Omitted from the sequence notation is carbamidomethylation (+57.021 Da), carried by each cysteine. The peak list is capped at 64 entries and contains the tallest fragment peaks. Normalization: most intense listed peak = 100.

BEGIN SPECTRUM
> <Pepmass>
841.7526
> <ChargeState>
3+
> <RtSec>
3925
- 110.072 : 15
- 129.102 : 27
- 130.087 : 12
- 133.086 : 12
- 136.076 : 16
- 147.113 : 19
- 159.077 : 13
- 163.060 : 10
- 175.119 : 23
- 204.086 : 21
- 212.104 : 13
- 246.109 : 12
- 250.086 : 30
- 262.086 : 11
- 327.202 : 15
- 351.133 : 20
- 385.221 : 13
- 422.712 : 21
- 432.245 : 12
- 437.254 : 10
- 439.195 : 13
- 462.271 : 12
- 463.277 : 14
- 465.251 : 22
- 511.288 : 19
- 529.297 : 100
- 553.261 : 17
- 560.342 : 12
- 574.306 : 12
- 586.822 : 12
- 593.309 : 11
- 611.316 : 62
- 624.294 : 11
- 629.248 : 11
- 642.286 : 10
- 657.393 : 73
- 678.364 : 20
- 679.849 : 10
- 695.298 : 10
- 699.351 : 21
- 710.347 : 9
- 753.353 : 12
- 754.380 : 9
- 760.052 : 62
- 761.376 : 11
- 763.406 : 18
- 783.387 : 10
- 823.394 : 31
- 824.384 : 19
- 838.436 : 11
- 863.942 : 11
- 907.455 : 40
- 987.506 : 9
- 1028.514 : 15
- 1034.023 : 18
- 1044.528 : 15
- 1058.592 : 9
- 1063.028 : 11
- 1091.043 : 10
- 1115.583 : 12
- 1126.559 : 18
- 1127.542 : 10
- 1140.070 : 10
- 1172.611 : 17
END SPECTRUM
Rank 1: TGSPGGPGVSGGSPAGGAGGGSSGLPPSTKK [good]
Chemical formula: C104H171N33O40
Theoretical neutral mass: 2522.2361 Da
Error: -0.1 ppm
Intensity explained: 35%
Backbone bonds with an ion: 12 of 30
Species: Homo sapiens
What each peak is:
ion	m/z
y1 +K	147.113
y5	560.342
y6 +P	657.393
y11	1058.592
y13 +GG	1172.611
y13++	586.822
y18++	763.406
y21++ +GGS	863.942
y22++ +S	907.455
y25++ +PGV	1034.023
y27++ +GG	1091.043
y28+++ +P	760.052
b2 +TG	159.077
b3 +S	246.109
b9	710.347
y1-H2O	129.102
y1-NH3	130.087
b6-H2O	439.195
int(PGG)	212.104
int(PPSTK)	511.288

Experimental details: The sample analysed here came from Homo sapiens. Conditions of this sample: strain: primary erythroid progenitor (CFU-E) cells; material: whole cell lysate; clinical group: healthy donor; treatment: unstimulated, growth factor deprived; method: label-free LC-MS/MS, Q Exactive. enzyme=trypsin. Fragmented using HCD.